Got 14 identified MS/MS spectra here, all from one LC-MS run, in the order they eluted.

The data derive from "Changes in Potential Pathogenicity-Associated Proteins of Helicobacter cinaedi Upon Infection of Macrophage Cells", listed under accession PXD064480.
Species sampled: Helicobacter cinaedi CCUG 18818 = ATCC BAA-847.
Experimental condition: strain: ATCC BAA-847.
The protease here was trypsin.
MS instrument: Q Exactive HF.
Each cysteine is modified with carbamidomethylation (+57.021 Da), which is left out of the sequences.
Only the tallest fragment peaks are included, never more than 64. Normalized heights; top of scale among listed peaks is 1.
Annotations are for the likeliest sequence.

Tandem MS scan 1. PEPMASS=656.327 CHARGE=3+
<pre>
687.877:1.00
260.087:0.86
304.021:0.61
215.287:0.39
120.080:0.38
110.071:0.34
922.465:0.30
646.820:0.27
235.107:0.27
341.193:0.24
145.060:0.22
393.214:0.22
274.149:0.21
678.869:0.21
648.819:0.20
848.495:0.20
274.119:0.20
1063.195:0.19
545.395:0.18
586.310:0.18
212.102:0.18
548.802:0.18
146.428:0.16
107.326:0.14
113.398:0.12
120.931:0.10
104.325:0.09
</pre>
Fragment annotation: y3 +HGK = 341.193, y7++ = 393.214, y8 +H = 922.465, y12++ = 687.877, b2 +SG = 145.060, b3 +D = 260.087, int. PN = 212.102, imm(H) = 110.071, imm(F) = 120.080
Leading candidate: SGDFADPNKIHHIGHHGK
Estimated confidence: highly likely
Modifications: none

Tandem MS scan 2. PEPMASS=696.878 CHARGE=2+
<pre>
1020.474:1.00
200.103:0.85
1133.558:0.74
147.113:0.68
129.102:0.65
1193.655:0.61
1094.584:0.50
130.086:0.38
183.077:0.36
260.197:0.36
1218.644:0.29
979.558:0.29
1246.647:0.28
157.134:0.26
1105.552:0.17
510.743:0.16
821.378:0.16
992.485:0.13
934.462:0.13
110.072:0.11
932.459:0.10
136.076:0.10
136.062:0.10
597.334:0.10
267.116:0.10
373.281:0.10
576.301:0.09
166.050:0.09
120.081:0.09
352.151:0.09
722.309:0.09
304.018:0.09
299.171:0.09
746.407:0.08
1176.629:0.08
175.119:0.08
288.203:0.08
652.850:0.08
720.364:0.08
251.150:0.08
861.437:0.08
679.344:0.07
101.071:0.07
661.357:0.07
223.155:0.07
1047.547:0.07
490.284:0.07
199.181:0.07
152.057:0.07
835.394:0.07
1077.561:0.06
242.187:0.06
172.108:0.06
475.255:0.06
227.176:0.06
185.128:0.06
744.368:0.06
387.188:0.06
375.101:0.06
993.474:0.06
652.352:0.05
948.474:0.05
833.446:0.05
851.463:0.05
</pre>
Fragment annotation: y1 +K = 147.113, y2 +I = 260.197, y3 +I = 373.281, y8 = 979.558, y8++ = 490.284, y9 +D = 1094.584, y10 +V = 1193.655, y10++ = 597.334, y11++ +Q = 661.357, b2 +AQ = 200.103, b3 +V = 299.171, b7 = 744.368, b9 +FE = 1020.474, b9++ = 510.743, b10 +I = 1133.558, b11 +I = 1246.647, y1-H2O = 129.102, y1-NH3 = 130.086, y2-H2O = 242.187, y9-NH3 = 1077.561, y10-NH3 = 1176.629, y11-H2O++ = 652.352, y11-NH3++ = 652.850, b2-NH3 = 183.077, a2 = 172.108, a9 = 992.485, a11 = 1218.644, int. II-CO = 199.181, int. II = 227.176, imm(Q) = 101.071, imm(F) = 120.081
Leading candidate: AQVDSSRFEIIK
Estimated confidence: almost certain
Modifications: none

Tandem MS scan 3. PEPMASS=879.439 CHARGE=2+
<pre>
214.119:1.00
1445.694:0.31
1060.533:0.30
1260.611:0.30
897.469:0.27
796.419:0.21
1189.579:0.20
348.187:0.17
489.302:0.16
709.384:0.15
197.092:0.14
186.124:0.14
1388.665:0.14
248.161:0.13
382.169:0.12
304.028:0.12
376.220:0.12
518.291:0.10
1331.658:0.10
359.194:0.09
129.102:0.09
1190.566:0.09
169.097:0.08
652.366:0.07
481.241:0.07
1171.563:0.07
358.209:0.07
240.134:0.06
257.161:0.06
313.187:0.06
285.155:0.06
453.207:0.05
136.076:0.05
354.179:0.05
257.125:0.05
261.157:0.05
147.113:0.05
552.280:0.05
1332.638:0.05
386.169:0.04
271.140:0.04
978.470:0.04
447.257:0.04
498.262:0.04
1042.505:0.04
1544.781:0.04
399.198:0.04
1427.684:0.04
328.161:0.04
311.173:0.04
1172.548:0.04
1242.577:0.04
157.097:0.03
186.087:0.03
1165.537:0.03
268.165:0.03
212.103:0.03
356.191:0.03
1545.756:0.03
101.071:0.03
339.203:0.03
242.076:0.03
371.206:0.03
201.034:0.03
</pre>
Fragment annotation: y1 +K = 147.113, y2 +T = 248.161, y3 +Q = 376.220, y4 +L = 489.302, y5 +Y = 652.366, y6 +G = 709.384, y7 +S = 796.419, y8 +T = 897.469, y9 +Y = 1060.533, y10 +E = 1189.579, y11 +A = 1260.611, y12 +A = 1331.658, y13 +G = 1388.665, y14 +G = 1445.694, y15 +V = 1544.781, b2 +VN = 214.119, b3 +V = 313.187, b6 +GGA = 498.262, y1-H2O = 129.102, y3-H2O = 358.209, y3-NH3 = 359.194, y10-H2O = 1171.563, y10-NH3 = 1172.548, y14-H2O = 1427.684, b2-NH3 = 197.092, b6-NH3 = 481.241, b7-NH3 = 552.280, a2 = 186.124, int. VG = 157.097, int. GGA = 186.087, int. GGAA = 257.125, int. NVG = 271.140, int. VGGA = 285.155, int. NVGG = 328.161, imm(Q) = 101.071, imm(Y) = 136.076
Leading candidate: VNVGGAAEYTSGYLQTK
Estimated confidence: almost certain
Modifications: none

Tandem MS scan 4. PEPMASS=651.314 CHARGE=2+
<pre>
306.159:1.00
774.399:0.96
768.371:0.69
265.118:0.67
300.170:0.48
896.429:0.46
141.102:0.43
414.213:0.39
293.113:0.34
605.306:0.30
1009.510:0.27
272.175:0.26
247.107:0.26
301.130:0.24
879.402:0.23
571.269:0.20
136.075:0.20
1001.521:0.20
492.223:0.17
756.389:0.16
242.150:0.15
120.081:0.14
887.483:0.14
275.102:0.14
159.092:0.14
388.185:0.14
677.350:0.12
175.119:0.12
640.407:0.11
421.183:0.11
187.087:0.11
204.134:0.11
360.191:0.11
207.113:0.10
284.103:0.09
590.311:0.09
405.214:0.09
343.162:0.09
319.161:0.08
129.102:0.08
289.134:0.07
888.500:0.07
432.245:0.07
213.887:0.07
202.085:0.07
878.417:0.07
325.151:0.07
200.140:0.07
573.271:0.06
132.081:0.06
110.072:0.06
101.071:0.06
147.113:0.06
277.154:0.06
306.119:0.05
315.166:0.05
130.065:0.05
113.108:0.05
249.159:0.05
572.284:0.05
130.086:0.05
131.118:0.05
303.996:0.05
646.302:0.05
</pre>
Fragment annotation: y1 +R = 175.119, y2 +M = 306.159, y3 +D = 421.183, y4 +A = 492.223, y5 +L = 605.306, y6 +Y = 768.371, y7 +Q = 896.429, y8 +I = 1009.510, b2 +EY = 293.113, y2-NH3 = 289.134, y7-H2O = 878.417, y7-NH3 = 879.402, b2-H2O = 275.102, b3-H2O = 388.185, a2 = 265.118, int. IQ = 242.150, int. YI-CO = 249.159, int. YI = 277.154, int. YIQ = 405.214, imm(Q) = 101.071, imm(Y) = 136.075
Leading candidate: EYIQYLADMR
Estimated confidence: almost certain
Modifications: none

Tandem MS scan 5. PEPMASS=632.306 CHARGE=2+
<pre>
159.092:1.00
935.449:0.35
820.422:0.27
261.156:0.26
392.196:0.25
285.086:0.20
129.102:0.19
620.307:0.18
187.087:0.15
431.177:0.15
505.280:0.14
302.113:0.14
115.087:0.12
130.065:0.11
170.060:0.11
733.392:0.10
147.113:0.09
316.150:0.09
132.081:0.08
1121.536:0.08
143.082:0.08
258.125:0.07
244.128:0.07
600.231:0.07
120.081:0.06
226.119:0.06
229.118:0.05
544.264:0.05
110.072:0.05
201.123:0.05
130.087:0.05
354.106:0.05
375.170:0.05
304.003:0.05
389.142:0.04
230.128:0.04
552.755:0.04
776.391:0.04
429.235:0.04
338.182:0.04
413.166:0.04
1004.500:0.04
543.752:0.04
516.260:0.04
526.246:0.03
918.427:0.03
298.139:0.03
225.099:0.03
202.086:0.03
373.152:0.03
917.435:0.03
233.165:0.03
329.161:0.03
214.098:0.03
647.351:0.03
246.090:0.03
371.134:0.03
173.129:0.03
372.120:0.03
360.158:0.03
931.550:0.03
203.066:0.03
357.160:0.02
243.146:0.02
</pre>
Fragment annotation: y1 +K = 147.113, y2 +N = 261.156, y3 +M = 392.196, y4 +I = 505.280, y5 +D = 620.307, y6 +I = 733.392, y7 +S = 820.422, y8 +D = 935.449, y9 +W = 1121.536, b2 +AA = 143.082, b3 +W = 329.161, y1-H2O = 129.102, y1-NH3 = 130.087, y2-H2O = 243.146, y2-NH3 = 244.128, y3-NH3 = 375.170, y8-H2O = 917.435, y8-NH3 = 918.427, y9-NH3++ = 552.755, a2 = 115.087, int. SI-CO = 173.129, int. SI = 201.123, int. DS = 203.066, int. ID = 229.118, int. AW-CO = 230.128, int. MN = 246.090, int. AW = 258.125, int. DSI-H2O = 298.139, int. WD = 302.113, int. DSI = 316.150, int. DIM = 360.158, int. AWD = 373.152, int. SIDI = 429.235, int. DSID = 431.177, imm(W) = 159.092
Leading candidate: AAWDSIDIMNK
Estimated confidence: almost certain
Modifications: none

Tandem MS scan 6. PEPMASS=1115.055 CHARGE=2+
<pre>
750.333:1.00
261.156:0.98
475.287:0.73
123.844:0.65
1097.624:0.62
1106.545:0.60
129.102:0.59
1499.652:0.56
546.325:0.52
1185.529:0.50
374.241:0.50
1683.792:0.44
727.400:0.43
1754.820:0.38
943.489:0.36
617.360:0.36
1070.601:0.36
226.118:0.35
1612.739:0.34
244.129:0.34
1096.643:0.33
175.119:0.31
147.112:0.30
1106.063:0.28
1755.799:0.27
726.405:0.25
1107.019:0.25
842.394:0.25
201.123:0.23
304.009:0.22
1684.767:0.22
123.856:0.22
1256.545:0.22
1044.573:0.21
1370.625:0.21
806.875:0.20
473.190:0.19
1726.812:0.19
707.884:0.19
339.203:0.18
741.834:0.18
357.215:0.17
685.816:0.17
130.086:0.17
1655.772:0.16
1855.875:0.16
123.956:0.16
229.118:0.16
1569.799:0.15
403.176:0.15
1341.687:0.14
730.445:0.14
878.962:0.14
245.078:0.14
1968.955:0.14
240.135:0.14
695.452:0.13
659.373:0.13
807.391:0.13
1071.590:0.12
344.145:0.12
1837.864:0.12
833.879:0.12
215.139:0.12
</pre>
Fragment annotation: y1 +K = 147.112, y2 +N = 261.156, y3 +L = 374.241, y4 +T = 475.287, y5 +A = 546.325, y6 +A = 617.360, y7 +L = 730.445, y10 +ANE = 1044.573, y13++ +RVD = 707.884, y16++ +LND = 878.962, y17++ +E = 943.489, b2 +DI = 229.118, b3 +D = 344.145, b4 +E = 473.190, b10 = 1185.529, b12 +AN = 1370.625, b12++ = 685.816, b13 +E = 1499.652, b13++ = 750.333, b14 +L = 1612.739, b14++ = 806.875, b15 +A = 1683.792, b15++ = 842.394, b16 +A = 1754.820, b17 +T = 1855.875, b18 +L = 1968.955, y1-H2O = 129.102, y1-NH3 = 130.086, y2-NH3 = 244.129, y3-NH3 = 357.215, b15-NH3++ = 833.879, b17-H2O = 1837.864, a2 = 201.123, p-H2O++ = 1106.063, p-NH3++ = 1106.545, int. TL = 215.139, int. DE = 245.078
Leading candidate: DIDELNDRVDANELAATLNK
Estimated confidence: almost certain
Modifications: none

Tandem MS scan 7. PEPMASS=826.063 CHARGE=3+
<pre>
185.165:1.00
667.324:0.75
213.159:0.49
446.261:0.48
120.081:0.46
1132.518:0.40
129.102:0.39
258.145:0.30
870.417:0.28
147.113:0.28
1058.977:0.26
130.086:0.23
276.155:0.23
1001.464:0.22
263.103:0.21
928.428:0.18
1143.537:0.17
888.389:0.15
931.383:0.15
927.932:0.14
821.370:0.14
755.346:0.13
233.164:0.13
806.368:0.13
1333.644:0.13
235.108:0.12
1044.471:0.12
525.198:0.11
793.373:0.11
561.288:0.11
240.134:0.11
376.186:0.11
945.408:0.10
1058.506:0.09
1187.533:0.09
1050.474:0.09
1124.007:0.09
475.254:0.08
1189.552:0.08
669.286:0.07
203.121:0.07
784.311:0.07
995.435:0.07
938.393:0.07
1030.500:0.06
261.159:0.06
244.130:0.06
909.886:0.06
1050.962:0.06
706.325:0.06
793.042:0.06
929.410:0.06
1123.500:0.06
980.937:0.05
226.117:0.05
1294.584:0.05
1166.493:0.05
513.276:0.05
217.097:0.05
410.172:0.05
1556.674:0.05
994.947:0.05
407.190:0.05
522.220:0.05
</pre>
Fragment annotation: y1 +K = 147.113, y2 +E = 276.155, y4 +GL = 446.261, y5 +D = 561.288, y7 +ME = 821.370, y11 = 1333.644, y11++ = 667.324, y13++ +YD = 806.368, y14++ +K = 870.417, y15++ +D = 927.932, y16++ +F = 1001.464, y17++ +D = 1058.977, y17+++ = 706.325, y18++ +F = 1132.518, y18+++ = 755.346, y19+++ +L = 793.042, b2 +VL = 213.159, b4 +FD = 475.254, b9 = 1143.537, b17++ = 1044.471, y1-H2O = 129.102, y1-NH3 = 130.086, y2-H2O = 258.145, y17-NH3++ = 1050.474, y18-H2O++ = 1123.500, y18-NH3++ = 1124.007, a2 = 185.165, int. LF-CO = 233.164, int. FD-CO = 235.108, int. DK = 244.130, int. LF = 261.159, int. FD = 263.103, int. LFD = 376.186, int. DKY = 407.190, int. FDF = 410.172, int. DIRQ = 513.276, int. DKYD = 522.220, int. FDFD = 525.198, imm(F) = 120.081, y19+++ iso1 = 793.373, y15++ iso1 = 928.428
Leading candidate: VLFDFDKYDIRQDMEDGLEK
Estimated confidence: almost certain
Modifications: none

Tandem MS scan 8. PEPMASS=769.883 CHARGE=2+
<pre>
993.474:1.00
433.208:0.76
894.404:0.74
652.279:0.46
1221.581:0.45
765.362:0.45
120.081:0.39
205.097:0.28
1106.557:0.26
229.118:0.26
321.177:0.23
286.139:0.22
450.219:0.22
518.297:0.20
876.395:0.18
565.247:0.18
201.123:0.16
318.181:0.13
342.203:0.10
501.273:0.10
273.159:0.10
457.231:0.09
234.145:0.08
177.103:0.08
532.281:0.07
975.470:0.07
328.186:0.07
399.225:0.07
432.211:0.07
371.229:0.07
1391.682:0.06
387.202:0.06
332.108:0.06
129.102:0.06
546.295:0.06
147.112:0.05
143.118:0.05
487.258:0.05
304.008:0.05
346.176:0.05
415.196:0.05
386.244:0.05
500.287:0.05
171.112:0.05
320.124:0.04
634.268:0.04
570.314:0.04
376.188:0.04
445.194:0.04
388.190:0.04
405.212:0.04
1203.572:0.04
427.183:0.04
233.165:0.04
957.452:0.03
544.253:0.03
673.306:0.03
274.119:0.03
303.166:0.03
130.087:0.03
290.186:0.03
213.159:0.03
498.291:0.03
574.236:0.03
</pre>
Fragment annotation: y1 +K = 147.112, y2 +S = 234.145, y3 +S = 321.177, y4 +E = 450.219, y5 +D = 565.247, y6 +S = 652.279, y7 +L = 765.362, y8 +E = 894.404, y9 +V = 993.474, y10 +I = 1106.557, y11 +D = 1221.581, y13 +GI = 1391.682, b2 +FG = 205.097, b3 +I = 318.181, b4 +D = 433.208, b5 +I = 546.295, y1-H2O = 129.102, y1-NH3 = 130.087, y3-H2O = 303.166, y4-H2O = 432.211, y6-H2O = 634.268, y8-H2O = 876.395, y9-H2O = 975.470, y11-H2O = 1203.572, b4-H2O = 415.196, a2 = 177.103, a3 = 290.186, a4 = 405.212, a5 = 518.297, int. GI-CO = 143.118, int. GI = 171.112, int. LS = 201.123, int. IV = 213.159, int. ID = 229.118, int. GID = 286.139, int. DIV = 328.186, int. SDE = 332.108, int. IDI = 342.203, int. GIDI = 399.225, int. ELSD = 445.194, int. DIVE = 457.231, imm(F) = 120.081
Leading candidate: FGIDIVELSDESSK
Estimated confidence: almost certain
Modifications: none

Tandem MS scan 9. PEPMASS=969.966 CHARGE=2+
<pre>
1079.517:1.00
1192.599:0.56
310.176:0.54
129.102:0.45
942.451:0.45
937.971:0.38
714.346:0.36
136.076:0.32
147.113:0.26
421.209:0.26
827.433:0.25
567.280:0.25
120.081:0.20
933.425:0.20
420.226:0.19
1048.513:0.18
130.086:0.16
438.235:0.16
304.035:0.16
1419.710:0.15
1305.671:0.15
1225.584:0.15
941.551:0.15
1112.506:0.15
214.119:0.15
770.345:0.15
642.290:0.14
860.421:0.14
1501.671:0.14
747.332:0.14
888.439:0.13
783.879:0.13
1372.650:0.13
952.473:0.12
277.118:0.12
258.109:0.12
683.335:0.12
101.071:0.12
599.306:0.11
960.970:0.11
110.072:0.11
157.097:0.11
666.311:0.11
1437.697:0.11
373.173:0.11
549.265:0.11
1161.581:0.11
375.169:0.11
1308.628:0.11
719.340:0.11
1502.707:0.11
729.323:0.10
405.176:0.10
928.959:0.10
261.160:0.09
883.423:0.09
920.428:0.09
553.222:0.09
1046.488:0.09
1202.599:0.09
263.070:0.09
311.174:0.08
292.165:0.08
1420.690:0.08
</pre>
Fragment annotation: y1 +K = 147.113, y2 +Y = 310.176, y3 +Q = 438.235, y4 +E = 567.280, y5 +F = 714.346, y6 +I = 827.433, y7 +D = 942.451, y8 +H = 1079.517, y9 +I = 1192.599, y10 +L = 1305.671, y11 +N = 1419.710, y12++ +M(ox) = 783.879, y15++ +GTD = 920.428, b2 +VG = 157.097, b4 +TD = 373.173, b7 +M(ox)NL = 747.332, b8 +I = 860.421, b10 +HD = 1112.506, b11 +I = 1225.584, b12 +F = 1372.650, b13 +E = 1501.671, y1-NH3 = 130.086, y2-H2O = 292.165, y3-H2O = 420.226, y3-NH3 = 421.209, y4-H2O = 549.265, y14-NH3++ = 883.423, y15-CH4SO++ = 888.439, b7-CH4SO = 683.335, b7-H2O = 729.323, b13-CH4SO = 1437.697, a2 = 129.102, a7 = 719.340, p-CH4SO++ = 937.971, p-H2O++ = 960.970, int. EQ = 258.109, int. IF = 261.160, int. DM(ox) = 263.070, int. FE = 277.118, int. M(ox)NL = 375.169, int. FEQ = 405.176, imm(Q) = 101.071, imm(H) = 110.072, imm(F) = 120.081, imm(Y) = 136.076
Leading candidate: VGTDM(ox)NLIHDIFEQYK
Estimated confidence: almost certain
Modifications: oxidation on M5

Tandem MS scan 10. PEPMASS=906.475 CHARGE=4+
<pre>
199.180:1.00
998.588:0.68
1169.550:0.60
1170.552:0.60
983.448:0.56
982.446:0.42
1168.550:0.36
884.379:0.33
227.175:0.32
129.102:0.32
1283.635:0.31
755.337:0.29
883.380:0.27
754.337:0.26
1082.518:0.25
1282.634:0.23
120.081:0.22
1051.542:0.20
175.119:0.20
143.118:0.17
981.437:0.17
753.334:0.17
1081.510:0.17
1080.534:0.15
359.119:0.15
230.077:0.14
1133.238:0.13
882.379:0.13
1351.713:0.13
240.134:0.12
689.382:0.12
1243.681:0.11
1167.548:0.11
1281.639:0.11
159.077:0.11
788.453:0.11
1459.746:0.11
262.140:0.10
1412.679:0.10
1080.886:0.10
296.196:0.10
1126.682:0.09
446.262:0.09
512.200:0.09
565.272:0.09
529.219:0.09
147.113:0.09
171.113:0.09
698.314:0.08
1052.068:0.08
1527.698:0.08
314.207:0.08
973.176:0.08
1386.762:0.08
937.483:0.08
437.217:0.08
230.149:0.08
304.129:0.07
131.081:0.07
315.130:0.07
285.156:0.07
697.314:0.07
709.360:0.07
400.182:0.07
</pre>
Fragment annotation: y1 +K = 147.113, y2 +D = 262.140, y4 +AL = 446.262, y7 +SGV = 689.382, y8 +V = 788.453, y10 +PI = 998.588, y11 +K = 1126.682, y13 +ME = 1386.762, y23++ = 1243.681, y25++ +SE = 1351.713, y27+++ +SQ = 973.176, b2 +LI = 227.175, b3 +S = 314.207, y1-H2O = 129.102, b3-H2O = 296.196, a2 = 199.180, imm(F) = 120.081
Leading candidate: LISASSFSQSEGTLITKEEDIMEKPIVSGVALDK
Estimated confidence: highly likely
Modifications: none
Probably mixed in: GINDELSVVEGMQFDR, charge 2, m/z 904.93; its peaks: b2 = 171.113, y1 = 175.119, b3 = 285.156, b4 = 400.182, y3 = 437.217, y4 = 565.272, y6 = 753.334, y7 = 882.379, y10 = 1167.548

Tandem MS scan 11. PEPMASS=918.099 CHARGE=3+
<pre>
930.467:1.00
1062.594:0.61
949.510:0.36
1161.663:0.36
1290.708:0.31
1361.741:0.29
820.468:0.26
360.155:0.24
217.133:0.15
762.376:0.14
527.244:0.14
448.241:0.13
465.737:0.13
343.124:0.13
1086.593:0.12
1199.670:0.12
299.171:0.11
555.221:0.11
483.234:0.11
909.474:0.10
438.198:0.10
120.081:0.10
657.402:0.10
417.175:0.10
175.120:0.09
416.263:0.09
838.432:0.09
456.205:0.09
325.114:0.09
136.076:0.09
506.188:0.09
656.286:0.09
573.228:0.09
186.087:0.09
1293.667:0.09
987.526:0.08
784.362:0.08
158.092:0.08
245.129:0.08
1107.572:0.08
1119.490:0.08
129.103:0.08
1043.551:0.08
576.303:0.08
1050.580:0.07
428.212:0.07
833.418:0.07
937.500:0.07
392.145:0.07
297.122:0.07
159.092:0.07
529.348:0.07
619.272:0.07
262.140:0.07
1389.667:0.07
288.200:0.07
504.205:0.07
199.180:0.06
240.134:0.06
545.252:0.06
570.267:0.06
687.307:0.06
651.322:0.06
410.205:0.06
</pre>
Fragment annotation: y2 +DK = 262.140, y4 +SV = 448.241, y5 +Q = 576.303, y6 +W = 762.376, y7 +A = 833.418, y8 +P = 930.467, y8++ = 465.737, y9 +I = 1043.551, y13 = 1389.667, b2 +NA = 186.087, b3 +I = 299.171, b11 = 1119.490, y1-H2O = 129.103, a2 = 158.092, int. PFD = 360.155, int. PFDG = 417.175, int. PAWQ = 483.234, int. PFDGS = 504.205, int. PAWQS = 570.267, imm(F) = 120.081, imm(W) = 159.092
Leading candidate: NAIDEGSFEGVPFDGSSIPAWQSVDK
Estimated confidence: highly likely
Modifications: none
Probably mixed in: ITQSINELVDFTLQSK, charge 2, m/z 918.50; its peaks: y7 = 838.432, y8 = 937.500, y9 = 1050.580, y11 = 1293.667

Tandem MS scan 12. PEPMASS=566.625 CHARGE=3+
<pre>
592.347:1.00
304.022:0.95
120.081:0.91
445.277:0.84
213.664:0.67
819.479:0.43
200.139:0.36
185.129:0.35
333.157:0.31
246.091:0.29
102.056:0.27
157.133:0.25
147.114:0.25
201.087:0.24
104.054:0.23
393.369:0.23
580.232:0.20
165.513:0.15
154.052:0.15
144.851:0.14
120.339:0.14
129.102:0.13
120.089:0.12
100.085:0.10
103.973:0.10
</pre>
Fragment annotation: y1 +K = 147.114, y4 +ANI = 445.277, y5 +F = 592.347, y7 +NL = 819.479, b2 +LA = 185.129, y1-H2O = 129.102, a2 = 157.133, int. EA = 201.087, int. MN = 246.091, int. FAN = 333.157, imm(E) = 102.056, imm(M) = 104.054, imm(F) = 120.081
Leading candidate: LAFSEAEMNLFANIK
Estimated confidence: highly likely
Modifications: none

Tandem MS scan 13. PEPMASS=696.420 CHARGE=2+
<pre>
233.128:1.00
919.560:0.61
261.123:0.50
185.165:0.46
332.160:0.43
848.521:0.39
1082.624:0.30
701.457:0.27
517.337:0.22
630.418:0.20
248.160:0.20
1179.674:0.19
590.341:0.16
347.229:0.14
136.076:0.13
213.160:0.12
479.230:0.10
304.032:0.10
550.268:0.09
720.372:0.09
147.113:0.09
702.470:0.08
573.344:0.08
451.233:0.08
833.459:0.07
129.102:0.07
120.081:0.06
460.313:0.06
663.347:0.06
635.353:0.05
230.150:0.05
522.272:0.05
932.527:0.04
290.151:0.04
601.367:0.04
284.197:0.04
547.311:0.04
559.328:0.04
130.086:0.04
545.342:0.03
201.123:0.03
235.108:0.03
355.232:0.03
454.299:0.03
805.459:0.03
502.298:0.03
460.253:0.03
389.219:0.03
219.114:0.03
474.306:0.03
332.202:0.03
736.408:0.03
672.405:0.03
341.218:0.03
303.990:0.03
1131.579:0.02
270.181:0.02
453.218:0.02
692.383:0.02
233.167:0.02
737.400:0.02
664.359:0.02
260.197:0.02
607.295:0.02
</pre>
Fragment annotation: y1 +K = 147.113, y2 +T = 248.160, y3 +V = 347.229, y4 +L = 460.313, y5 +G = 517.337, y6 +L = 630.418, y7 +A = 701.457, y8 +F = 848.521, y9 +A = 919.560, y10 +Y = 1082.624, y11 +P = 1179.674, y11++ = 590.341, b2 +LV = 213.160, b9 = 932.527, y1-H2O = 129.102, y1-NH3 = 130.086, y2-H2O = 230.150, a2 = 185.165, int. VT = 201.123, int. AF = 219.114, int. PY-CO = 233.128, int. YA = 235.108, int. PY = 261.123, int. GLV = 270.181, int. LGL = 284.197, int. AFA = 290.151, int. PYA = 332.160, int. ALGL = 355.232, int. FALG = 389.219, int. PYAF = 479.230, int. PYAFA = 550.268, int. PYAFAL = 663.347, imm(F) = 120.081, imm(Y) = 136.076
Leading candidate: LVPYAFALGLVTK
Estimated confidence: almost certain
Modifications: none

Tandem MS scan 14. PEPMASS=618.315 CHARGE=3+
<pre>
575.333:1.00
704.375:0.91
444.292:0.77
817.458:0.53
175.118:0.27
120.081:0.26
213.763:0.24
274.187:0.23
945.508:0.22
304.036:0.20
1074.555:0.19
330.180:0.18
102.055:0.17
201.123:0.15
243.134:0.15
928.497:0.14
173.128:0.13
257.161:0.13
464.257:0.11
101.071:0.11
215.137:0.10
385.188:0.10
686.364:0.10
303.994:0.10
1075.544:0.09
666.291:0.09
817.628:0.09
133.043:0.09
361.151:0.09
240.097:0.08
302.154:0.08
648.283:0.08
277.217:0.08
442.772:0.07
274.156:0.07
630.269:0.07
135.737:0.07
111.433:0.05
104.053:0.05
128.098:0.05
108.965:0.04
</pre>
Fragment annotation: y1 +R = 175.118, y2 +V = 274.187, y4 +GI = 444.292, y5 +M = 575.333, y6 +E = 704.375, y7 +L = 817.458, y9 +EQ = 1074.555, b2 +LS = 201.123, b6 = 666.291, y2-NH3 = 257.161, y6-H2O = 686.364, y8-NH3 = 928.497, y8-H2O++ = 464.257, b3-H2O = 330.180, b6-H2O = 648.283, a2 = 173.128, int. LE-CO = 215.137, int. LE = 243.134, int. MGI = 302.154, int. CSL = 361.151, imm(Q) = 101.071, imm(E) = 102.055, imm(M) = 104.053, imm(F) = 120.081, imm(C(cam)) = 133.043
Leading candidate: LSFACSLEQLEMGIVR
Estimated confidence: almost certain
Modifications: only the fixed ones